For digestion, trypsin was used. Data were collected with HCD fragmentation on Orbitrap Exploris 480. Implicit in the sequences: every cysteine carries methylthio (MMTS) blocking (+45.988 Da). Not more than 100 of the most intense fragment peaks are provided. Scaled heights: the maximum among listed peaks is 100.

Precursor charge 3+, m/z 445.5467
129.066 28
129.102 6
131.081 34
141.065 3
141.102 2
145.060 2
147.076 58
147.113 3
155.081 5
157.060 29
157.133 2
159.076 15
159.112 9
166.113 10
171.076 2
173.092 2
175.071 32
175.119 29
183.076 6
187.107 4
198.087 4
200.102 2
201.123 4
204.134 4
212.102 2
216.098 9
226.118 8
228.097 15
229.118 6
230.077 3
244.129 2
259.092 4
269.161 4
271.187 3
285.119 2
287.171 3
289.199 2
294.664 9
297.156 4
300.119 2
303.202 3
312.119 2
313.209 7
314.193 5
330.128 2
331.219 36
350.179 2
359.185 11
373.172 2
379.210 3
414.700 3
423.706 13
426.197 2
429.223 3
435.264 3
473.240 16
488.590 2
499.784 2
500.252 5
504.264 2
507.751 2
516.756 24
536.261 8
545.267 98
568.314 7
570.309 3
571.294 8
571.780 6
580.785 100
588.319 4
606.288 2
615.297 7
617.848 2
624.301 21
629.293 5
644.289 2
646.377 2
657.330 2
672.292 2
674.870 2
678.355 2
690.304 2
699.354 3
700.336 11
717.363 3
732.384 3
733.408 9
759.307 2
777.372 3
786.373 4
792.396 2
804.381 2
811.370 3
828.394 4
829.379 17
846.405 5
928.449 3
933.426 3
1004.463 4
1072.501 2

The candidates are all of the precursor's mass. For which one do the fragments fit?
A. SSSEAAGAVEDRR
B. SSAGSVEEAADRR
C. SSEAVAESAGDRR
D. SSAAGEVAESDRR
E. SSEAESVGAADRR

Answer: B (SSAGSVEEAADRR). Ion types: b and y; matched: 6 for A, 15 for B, 7 for C, 7 for D and 9 for E.

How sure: very strong, 99%
Peak annotations: AG internal 129.07 | SA-28 internal 131.08 | SA-18 internal 141.07 | GS internal 145.06 | a2 147.08 | b2-18 157.06 | SA internal 159.08 | SV-28 internal 159.11 | y2^2 166.11 | b2 175.07 | y1 175.12 | SV internal 187.11 | SAG-18 internal 198.09 | VE-28 internal 201.12 | SAG internal 216.10 | GSV-18 internal 226.12 | b3-18 228.10 | VE internal 229.12 | GSV internal 244.13 | EE internal 259.09 | b4-18 285.12 | y5^2 294.66 | EEA-18 internal 312.12 | y2-18 313.21 | y2-17 314.19 | EEA internal 330.13 | y2 331.22 | y6-18^2 350.18 | y6^2 359.19 | GSVE internal 373.17 | y7-18^2 414.70 | y7^2 423.71 | y3-17 429.22 | y8^2 473.24 | y4-17 500.25 | y9-18^2 507.75 | y9^2 516.76 | y10-18^2 536.26 | y10^2 545.27 | y5-18 570.31 | y5-17 571.29 | y11-18^2 571.78 | y11^2 580.79 | y5 588.32 | y12-18^2 615.30 | y12^2 624.30 | y6-18 699.35 | y6-17 700.34 | y6 717.36 | y7-18 828.39 | y7-17 829.38 | y7 846.41 | y8-17 928.45 | y10-17 1072.50